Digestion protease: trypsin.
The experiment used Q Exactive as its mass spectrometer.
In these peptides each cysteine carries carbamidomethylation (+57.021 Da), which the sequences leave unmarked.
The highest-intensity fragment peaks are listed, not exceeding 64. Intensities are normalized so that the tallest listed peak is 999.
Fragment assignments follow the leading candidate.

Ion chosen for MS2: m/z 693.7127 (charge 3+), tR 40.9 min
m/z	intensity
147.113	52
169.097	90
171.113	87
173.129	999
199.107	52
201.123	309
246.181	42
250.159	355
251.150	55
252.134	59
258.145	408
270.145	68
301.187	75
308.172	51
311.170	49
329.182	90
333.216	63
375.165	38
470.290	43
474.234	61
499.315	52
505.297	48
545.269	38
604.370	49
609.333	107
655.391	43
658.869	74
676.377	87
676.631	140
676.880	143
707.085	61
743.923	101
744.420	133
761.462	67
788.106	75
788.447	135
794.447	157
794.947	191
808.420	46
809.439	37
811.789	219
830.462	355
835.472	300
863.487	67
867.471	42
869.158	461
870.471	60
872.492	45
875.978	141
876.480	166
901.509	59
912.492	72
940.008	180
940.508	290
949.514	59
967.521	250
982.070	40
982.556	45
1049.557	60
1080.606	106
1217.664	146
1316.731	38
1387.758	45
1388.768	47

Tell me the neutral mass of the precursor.
2078.116 Da [(m/z − 1.00728) × 3].

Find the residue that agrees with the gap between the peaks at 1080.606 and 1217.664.
gap=137.058; residue=histidine (H); residue mass=137.059

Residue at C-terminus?
Lysine [K].

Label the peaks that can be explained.
173.129 is a2 | 258.145 is b3 | 830.462 is y8 | 201.123 is b2 | 940.508 is y18^2+ M+1 | 967.521 is y9 | 794.947 is y15^2+ M+1 | 940.008 is y18^2+ | 876.480 is y16^2+ M+1 | 794.447 is y15^2+ | 1217.664 is y11 | 875.978 is y16^2+ | 744.420 is y14^2+ M+1 | 609.333 is y11^2+ | 1080.606 is y10 | 743.923 is y14^2+ | 329.182 is b4 | 171.113 is internal LG | 301.187 is a4 | 658.869 is y12^2+ | 333.216 is y3 | 474.234 is b5-H2O | 949.514 is y9-H2O | 251.150 is internal HL | 147.113 is y1 | 308.172 is internal AVH | 604.370 is y6 | 311.170 is b4-H2O | 505.297 is y5 | 1388.768 is y13 M+1 | 1387.758 is y13 | 246.181 is y2 | 867.471 is y16-NH3^2+ | 1316.731 is y12

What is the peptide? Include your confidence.
SLGAYTVAVHLHPEVTASVK
Confidence in the match: firm

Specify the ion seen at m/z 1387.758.
The peak at m/z 1387.758 is the ion y13, which here means the last 13 residues (AVHLHPEVTASVK), charge 1+.

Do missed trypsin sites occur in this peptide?
There are none.

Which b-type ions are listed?
b2, b3 and b4.

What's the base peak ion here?
m/z 173.129, ion a2, the first 2 residues (SL), charge 1+, minus CO.